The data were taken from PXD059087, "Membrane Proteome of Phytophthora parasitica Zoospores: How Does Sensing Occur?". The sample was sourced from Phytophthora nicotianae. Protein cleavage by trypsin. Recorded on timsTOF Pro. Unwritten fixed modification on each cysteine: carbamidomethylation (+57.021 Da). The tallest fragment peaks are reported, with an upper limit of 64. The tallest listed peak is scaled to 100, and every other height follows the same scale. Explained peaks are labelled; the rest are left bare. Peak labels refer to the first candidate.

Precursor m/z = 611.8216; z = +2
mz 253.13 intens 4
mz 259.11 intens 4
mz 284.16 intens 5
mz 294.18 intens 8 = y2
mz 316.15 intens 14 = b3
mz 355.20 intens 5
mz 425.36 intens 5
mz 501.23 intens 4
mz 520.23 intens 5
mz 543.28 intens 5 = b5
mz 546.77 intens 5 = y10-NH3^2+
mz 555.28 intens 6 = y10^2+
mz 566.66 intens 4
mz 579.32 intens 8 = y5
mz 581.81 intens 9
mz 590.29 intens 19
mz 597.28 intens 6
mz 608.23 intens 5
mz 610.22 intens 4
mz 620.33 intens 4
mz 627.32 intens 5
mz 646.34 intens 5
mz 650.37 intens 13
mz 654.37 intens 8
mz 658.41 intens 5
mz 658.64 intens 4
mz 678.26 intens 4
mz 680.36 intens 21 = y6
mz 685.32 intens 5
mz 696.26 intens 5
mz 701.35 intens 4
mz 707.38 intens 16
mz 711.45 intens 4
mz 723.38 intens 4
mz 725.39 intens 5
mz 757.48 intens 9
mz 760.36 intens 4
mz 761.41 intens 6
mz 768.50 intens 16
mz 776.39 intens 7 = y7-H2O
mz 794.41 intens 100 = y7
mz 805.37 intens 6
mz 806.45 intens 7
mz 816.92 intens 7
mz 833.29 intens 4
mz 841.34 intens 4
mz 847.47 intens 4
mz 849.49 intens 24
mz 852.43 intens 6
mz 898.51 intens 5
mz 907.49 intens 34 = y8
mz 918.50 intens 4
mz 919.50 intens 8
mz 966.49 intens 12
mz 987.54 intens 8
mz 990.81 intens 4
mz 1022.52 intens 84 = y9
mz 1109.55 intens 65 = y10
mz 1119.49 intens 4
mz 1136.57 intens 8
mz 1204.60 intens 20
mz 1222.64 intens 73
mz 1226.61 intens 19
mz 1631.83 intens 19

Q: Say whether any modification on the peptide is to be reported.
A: Nope.

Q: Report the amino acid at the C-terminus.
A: K, lysine.

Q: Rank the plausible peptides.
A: LSDINTDGLFK
Chance of being right: 0.99

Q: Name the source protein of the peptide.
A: Large ribosomal subunit protein uL24c (AM588_10000994, A0A0W8CNW9), residues 284 to 294 (other genes whose proteins hold it: 5).

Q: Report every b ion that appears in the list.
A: b3 and b5.

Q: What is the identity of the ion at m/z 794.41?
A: m/z 794.41 is assigned as y7, that is, the last 7 residues (NTDGLFK), charge 1+.

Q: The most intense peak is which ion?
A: For m/z 794.41, the assignment is y7: the last 7 residues (NTDGLFK), charge 1+.